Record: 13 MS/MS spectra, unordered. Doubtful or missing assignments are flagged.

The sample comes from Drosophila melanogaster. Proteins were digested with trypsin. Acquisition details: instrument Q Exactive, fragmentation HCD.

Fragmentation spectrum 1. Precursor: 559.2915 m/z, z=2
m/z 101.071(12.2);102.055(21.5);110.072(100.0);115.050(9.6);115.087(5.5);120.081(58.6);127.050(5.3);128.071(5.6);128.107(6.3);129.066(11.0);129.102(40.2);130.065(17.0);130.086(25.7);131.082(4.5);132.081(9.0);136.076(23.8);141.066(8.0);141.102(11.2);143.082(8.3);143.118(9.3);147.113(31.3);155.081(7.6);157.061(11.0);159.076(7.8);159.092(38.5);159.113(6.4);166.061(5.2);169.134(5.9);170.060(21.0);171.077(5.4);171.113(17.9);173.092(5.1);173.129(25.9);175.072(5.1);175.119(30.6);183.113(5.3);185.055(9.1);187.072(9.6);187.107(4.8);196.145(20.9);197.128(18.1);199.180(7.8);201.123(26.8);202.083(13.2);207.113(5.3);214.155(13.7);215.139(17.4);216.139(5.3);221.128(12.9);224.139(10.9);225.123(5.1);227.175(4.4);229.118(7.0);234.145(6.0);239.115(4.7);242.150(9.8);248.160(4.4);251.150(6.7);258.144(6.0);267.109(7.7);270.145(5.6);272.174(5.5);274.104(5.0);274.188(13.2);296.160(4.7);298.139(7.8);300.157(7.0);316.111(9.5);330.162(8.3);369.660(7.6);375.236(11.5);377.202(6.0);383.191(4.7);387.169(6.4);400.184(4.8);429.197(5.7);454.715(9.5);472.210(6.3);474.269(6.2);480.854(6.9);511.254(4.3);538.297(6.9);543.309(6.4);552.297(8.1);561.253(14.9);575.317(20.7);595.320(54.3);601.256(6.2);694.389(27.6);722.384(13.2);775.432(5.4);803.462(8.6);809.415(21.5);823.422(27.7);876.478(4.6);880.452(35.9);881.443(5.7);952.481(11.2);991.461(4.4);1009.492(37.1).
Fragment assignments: no assignments
Putative IDs: not identified

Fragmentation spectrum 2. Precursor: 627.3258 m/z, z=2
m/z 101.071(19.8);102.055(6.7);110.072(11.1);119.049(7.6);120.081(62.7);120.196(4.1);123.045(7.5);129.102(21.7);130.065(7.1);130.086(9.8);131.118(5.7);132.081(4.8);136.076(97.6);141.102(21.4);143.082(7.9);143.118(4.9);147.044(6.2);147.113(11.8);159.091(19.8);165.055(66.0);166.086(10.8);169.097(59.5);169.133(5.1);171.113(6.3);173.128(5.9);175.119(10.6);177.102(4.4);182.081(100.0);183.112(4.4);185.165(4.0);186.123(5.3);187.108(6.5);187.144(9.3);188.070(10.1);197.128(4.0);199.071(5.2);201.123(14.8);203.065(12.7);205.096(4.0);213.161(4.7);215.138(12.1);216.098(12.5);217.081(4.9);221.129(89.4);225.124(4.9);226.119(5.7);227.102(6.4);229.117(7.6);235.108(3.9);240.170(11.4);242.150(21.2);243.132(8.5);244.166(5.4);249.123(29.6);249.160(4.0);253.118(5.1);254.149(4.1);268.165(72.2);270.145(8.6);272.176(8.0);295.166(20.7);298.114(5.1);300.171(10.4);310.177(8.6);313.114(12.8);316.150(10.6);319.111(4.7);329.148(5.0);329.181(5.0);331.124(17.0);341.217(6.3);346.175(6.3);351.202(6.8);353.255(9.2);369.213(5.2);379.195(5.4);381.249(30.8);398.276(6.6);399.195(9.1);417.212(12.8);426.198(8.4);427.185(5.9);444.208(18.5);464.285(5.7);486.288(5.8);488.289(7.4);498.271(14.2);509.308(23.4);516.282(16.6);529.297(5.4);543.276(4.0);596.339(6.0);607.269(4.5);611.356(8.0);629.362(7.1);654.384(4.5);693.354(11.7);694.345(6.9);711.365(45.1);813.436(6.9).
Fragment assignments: no assignments
Putative IDs: no confident match

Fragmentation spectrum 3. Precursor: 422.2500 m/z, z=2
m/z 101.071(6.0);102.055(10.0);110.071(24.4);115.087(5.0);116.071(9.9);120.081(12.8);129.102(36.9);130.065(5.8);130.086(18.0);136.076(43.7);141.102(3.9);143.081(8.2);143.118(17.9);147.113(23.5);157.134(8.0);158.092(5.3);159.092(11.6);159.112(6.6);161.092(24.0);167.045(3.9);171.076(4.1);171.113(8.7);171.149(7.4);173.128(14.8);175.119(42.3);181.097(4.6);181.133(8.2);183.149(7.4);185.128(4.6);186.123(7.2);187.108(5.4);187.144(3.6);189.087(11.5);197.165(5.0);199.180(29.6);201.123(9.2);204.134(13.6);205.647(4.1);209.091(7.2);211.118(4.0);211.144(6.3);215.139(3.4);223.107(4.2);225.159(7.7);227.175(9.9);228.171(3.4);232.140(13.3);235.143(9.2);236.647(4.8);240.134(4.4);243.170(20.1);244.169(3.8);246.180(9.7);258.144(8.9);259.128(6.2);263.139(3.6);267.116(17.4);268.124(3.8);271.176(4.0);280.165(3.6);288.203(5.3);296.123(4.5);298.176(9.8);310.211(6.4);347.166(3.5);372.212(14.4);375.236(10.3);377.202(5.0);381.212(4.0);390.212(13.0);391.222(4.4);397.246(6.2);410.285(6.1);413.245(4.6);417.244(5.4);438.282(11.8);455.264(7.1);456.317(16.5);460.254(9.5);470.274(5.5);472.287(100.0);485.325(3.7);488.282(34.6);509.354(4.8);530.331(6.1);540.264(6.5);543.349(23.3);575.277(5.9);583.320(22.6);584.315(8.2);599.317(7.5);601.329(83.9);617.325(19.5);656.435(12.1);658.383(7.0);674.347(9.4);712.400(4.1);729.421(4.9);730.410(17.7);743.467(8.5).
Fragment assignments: no assignments
Putative IDs: unassigned

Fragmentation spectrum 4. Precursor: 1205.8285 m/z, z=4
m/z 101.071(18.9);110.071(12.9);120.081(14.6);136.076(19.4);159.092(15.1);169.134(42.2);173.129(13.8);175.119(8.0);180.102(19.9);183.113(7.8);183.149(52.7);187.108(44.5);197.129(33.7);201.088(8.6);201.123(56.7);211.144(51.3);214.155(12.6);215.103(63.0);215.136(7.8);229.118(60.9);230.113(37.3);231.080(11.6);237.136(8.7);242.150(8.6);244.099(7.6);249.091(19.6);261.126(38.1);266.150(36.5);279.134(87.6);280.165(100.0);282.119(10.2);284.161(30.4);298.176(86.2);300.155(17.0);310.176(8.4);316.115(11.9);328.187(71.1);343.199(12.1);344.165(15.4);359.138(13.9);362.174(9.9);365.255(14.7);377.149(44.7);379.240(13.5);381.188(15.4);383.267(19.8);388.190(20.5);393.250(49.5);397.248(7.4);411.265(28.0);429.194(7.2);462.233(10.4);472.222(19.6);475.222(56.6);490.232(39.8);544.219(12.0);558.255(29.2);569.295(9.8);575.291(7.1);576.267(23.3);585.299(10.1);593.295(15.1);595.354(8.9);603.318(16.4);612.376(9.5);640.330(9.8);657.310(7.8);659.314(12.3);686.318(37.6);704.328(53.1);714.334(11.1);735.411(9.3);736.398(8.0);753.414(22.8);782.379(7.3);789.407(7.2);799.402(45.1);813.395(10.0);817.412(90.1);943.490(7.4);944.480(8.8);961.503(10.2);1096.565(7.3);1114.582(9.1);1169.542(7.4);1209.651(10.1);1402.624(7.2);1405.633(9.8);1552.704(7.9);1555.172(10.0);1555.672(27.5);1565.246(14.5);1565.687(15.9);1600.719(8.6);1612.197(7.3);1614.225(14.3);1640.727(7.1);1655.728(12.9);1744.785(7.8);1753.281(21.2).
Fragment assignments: no assignments
Putative IDs: unassigned

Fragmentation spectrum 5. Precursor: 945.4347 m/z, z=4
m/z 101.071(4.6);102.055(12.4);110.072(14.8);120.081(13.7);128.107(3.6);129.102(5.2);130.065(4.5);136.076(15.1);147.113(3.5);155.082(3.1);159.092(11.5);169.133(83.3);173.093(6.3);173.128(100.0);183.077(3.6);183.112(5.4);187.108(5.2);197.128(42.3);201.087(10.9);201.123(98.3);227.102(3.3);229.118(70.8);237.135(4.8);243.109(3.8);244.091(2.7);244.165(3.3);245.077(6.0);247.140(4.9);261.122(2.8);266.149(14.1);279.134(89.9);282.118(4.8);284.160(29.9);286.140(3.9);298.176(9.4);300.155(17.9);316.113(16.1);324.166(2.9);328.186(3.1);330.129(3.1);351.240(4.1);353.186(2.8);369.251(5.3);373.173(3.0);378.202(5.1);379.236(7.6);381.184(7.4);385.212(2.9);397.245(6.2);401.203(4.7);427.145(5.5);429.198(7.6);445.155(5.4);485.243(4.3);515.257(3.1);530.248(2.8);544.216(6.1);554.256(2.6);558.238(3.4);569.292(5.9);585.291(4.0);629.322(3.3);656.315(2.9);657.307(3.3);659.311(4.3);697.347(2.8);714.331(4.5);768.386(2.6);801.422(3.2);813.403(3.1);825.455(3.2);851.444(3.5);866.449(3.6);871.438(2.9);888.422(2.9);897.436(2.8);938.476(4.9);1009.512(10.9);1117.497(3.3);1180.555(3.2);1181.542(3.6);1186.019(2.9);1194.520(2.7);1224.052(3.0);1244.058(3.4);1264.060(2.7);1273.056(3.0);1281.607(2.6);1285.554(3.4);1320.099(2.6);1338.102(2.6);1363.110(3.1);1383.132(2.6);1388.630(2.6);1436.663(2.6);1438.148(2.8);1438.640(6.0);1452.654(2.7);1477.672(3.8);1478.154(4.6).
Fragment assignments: no assignments
Putative IDs: unassigned

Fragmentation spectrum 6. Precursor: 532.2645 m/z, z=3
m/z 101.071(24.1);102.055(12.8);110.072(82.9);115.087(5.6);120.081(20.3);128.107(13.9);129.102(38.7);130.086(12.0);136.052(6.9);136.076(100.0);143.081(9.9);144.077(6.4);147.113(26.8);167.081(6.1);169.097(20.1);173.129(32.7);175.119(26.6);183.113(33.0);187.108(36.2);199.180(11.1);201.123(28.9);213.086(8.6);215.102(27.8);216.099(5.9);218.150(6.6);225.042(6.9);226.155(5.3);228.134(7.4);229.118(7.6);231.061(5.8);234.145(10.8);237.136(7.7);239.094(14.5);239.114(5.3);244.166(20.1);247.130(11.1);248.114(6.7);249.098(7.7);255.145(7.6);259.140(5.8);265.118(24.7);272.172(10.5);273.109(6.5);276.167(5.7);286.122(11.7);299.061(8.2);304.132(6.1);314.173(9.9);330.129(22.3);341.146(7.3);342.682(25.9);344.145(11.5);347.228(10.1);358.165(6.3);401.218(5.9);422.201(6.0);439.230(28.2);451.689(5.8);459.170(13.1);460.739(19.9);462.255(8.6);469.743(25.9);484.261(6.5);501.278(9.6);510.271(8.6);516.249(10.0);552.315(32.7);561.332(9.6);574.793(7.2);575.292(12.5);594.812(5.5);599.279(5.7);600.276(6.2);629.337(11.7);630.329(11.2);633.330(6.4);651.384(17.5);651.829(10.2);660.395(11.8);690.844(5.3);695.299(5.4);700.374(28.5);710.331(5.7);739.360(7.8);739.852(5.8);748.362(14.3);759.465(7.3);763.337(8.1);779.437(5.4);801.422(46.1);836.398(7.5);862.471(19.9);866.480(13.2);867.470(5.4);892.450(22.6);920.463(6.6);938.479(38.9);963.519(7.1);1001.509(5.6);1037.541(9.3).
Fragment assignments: no assignments
Putative IDs: unknown

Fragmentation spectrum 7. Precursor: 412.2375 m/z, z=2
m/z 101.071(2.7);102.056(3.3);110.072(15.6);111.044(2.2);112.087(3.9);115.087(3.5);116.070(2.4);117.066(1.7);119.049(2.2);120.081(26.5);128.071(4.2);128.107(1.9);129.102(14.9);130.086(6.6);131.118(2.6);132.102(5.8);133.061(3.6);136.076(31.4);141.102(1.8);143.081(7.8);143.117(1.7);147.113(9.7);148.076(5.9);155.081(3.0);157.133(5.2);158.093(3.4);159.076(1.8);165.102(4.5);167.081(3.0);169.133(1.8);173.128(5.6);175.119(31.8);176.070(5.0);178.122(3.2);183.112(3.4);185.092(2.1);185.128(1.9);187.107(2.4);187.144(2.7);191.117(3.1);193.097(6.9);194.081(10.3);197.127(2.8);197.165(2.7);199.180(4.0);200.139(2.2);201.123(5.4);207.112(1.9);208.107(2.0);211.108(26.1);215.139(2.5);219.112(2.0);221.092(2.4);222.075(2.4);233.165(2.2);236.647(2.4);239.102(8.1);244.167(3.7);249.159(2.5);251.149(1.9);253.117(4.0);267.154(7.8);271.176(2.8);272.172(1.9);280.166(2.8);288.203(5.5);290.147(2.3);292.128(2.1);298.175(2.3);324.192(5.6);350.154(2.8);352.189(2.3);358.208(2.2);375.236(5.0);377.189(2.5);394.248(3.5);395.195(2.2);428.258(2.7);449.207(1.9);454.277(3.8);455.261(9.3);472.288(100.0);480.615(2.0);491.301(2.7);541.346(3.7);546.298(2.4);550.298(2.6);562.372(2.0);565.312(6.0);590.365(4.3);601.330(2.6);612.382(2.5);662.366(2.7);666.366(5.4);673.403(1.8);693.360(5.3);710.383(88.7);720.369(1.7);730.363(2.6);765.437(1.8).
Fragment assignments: y1 = 147.11, y3 = 358.21, y4 = 455.26, y7 = 710.38, b2 = 185.13, y1-H2O = 129.10, y1-NH3 = 130.09, y7-NH3 = 693.36, a2 = 157.13, a3 = 244.17
Putative IDs:
* IASPPPNK | 0.50
* anything else | 0.50

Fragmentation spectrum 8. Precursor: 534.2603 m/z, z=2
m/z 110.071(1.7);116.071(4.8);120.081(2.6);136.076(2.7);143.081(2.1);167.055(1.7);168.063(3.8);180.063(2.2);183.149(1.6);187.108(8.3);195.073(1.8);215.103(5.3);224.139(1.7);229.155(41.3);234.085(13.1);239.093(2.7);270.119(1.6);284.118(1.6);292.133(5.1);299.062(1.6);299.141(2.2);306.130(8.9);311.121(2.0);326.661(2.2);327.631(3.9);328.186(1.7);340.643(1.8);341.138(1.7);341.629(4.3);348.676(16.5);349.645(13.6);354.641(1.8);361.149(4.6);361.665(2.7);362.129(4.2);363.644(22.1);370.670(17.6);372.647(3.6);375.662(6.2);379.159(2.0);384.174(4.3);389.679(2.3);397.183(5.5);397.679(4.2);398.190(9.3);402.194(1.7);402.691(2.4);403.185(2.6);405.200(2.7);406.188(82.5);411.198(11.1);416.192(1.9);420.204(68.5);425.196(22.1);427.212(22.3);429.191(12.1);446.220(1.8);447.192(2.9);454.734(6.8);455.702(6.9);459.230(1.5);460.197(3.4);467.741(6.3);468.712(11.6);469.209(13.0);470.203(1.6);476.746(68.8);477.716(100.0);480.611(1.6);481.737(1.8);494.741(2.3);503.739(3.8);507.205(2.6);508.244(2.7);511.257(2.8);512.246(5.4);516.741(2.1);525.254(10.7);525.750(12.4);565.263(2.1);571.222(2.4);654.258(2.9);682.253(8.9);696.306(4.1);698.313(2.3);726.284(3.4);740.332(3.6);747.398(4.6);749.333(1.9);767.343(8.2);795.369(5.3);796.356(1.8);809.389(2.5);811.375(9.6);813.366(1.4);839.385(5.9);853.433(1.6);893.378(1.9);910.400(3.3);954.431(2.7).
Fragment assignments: no assignments
Putative IDs: no reliable match

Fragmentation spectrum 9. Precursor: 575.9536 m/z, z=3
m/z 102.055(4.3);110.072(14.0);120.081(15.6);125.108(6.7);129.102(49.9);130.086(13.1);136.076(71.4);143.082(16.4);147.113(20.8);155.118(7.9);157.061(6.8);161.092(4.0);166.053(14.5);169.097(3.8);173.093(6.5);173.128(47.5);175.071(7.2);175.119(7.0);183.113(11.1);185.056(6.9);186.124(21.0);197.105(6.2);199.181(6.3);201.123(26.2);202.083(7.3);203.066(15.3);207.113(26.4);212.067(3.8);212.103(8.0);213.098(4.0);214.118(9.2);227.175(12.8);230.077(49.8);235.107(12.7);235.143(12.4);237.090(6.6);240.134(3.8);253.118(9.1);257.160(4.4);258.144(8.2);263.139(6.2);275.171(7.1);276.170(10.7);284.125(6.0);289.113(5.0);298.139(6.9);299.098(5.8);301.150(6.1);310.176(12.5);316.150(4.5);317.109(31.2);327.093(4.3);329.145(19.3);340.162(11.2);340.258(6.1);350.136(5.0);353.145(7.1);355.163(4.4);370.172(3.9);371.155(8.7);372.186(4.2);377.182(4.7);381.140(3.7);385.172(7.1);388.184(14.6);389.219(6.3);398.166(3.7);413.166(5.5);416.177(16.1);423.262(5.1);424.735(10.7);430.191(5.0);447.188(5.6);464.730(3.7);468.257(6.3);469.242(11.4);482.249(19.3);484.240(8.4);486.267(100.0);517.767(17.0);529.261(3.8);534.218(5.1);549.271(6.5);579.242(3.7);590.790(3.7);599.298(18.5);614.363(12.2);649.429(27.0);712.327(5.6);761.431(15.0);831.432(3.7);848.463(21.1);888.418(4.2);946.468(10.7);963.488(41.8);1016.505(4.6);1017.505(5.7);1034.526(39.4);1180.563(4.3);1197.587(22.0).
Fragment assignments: no assignments
Putative IDs: no confident match

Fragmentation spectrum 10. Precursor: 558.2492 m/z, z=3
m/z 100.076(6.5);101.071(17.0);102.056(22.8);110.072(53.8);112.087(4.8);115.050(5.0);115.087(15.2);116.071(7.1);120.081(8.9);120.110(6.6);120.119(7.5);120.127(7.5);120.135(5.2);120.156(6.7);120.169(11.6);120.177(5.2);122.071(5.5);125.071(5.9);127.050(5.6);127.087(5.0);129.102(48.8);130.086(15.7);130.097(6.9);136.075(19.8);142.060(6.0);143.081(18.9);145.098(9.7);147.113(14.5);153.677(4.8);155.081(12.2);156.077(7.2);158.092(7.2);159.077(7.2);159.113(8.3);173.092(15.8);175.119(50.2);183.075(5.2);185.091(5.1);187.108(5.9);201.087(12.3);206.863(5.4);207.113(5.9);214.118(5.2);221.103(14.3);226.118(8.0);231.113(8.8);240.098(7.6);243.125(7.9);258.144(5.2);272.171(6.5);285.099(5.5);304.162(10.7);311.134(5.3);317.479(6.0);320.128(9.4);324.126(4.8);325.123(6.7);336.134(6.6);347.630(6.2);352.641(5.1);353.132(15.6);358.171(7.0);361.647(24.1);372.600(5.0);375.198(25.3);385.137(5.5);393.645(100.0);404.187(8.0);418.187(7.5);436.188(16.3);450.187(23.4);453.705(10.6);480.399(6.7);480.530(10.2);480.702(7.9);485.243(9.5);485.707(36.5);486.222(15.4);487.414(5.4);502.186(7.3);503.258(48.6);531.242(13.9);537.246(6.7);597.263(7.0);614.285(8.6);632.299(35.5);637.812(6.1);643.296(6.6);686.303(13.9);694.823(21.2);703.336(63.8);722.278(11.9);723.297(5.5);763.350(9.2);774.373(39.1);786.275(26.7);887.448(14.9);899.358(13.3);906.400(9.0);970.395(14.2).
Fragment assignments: no assignments
Putative IDs: unknown

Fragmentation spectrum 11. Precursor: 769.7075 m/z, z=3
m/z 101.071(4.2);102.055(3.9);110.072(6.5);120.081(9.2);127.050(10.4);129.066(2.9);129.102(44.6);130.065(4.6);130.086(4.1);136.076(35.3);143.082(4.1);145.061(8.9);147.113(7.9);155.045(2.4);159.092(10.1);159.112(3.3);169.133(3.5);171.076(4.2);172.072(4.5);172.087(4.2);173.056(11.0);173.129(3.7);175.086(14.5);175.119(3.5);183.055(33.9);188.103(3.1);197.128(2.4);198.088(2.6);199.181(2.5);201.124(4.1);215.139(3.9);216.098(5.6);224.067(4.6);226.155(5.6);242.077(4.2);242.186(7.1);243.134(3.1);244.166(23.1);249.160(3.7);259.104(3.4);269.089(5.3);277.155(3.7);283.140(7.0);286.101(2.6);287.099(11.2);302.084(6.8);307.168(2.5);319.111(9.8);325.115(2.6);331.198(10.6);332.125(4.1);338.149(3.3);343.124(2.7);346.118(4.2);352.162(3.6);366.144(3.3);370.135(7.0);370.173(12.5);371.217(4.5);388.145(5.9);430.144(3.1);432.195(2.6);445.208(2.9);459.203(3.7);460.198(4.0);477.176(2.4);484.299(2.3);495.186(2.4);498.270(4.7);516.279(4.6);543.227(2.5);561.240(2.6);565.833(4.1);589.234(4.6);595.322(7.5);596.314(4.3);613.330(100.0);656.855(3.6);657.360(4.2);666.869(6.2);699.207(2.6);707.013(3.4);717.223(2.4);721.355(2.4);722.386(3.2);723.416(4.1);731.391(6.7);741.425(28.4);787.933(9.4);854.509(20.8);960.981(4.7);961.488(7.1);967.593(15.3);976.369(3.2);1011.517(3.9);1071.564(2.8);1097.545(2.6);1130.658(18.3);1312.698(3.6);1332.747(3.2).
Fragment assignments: no assignments
Putative IDs: no peptide assigned

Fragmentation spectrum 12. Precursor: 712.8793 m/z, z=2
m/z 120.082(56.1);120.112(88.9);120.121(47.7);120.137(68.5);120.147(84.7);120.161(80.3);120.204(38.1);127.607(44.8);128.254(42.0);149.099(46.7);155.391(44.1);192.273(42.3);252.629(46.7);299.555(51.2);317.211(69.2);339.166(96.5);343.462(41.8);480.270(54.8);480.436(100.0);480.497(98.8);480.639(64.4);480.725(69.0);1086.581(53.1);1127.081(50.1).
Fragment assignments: no assignments
Putative IDs: no reliable match

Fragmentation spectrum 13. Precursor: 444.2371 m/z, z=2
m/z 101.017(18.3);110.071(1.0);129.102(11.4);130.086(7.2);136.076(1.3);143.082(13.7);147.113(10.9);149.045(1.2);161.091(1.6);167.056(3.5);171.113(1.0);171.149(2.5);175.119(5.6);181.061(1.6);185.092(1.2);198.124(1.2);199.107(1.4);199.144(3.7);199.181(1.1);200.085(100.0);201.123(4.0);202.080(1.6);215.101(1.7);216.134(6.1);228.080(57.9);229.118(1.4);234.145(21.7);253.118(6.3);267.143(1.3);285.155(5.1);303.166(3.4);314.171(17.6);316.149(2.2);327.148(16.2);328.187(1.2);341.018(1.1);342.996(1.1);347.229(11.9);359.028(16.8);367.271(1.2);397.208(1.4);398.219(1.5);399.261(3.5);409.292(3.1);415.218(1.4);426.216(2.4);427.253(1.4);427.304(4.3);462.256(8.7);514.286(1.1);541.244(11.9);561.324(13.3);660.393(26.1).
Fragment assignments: y1 = 147.11, y2 = 234.15, y3 = 347.23, b4 = 541.24, y1-H2O = 129.10, y1-NH3 = 130.09, y2-H2O = 216.13, imm. Y = 136.08
Putative IDs:
* MFVYLSK | 0.45
* anything else | 0.55